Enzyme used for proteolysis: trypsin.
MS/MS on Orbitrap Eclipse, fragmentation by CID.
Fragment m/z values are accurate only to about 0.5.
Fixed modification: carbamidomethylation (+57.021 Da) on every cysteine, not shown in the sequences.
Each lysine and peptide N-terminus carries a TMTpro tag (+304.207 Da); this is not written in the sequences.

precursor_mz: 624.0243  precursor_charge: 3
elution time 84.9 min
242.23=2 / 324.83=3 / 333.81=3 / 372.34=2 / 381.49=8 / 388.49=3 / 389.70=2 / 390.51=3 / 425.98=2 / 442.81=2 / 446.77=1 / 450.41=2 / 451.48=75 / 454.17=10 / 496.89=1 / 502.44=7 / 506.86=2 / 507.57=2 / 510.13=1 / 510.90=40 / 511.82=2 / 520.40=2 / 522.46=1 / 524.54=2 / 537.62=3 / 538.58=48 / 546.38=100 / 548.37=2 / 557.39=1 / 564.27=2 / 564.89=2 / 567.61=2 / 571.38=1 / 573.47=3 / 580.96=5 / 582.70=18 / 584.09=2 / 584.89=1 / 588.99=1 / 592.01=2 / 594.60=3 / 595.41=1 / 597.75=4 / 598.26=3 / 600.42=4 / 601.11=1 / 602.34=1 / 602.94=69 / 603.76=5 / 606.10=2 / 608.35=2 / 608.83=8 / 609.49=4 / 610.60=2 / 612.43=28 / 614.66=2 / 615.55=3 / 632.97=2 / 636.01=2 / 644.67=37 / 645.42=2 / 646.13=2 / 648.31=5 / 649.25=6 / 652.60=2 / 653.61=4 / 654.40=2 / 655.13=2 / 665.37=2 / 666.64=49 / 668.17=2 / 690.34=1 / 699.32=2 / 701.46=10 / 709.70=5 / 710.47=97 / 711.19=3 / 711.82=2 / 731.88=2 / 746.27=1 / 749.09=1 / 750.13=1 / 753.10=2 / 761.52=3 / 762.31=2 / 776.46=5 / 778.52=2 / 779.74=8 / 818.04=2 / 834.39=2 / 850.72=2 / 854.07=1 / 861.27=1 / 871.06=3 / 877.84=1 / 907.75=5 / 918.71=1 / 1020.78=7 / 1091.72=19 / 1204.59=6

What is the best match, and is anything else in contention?
VDEQMLAIQSK (almost certain)

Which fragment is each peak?
451.48 [y1+] | 538.58 [y2+] | 666.64 [y3+] | 779.74 [y4+] | 776.46 [b4+] | 907.75 [b5+] | 454.17 [b5++] | 1020.78 [b6+] | 510.90 [b6++] | 1091.72 [b7+] | 546.38 [b7++] | 602.94 [b8++] | 710.47 [b10++] | 381.49 [y4-H2O++] | 701.46 [b10-H2O++]

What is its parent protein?
Tubulin beta-3 chain (Tubb3, Q9ERD7), residues 326 to 336.

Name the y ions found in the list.
y1, y2, y3 and y4.